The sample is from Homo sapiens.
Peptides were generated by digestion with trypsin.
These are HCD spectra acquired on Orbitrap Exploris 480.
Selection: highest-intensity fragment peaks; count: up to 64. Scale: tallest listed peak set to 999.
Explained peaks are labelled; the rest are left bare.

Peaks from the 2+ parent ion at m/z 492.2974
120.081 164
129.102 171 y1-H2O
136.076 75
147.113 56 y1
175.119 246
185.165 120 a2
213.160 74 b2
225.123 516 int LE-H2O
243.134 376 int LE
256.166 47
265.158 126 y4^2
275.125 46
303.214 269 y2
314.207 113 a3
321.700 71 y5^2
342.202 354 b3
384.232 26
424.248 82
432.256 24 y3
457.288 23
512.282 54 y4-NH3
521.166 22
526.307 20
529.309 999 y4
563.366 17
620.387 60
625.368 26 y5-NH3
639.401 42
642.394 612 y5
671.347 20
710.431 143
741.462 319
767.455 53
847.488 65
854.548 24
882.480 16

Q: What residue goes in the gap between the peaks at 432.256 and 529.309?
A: Gap: 97.053 | Match: proline (P) | Residue mass: 97.053

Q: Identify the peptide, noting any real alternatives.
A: VLELPERK (prob. 0.99)

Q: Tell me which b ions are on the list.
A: b2 and b3.

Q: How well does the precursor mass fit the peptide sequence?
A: The computed m/z is 492.2978; the error is therefore -0.9 ppm.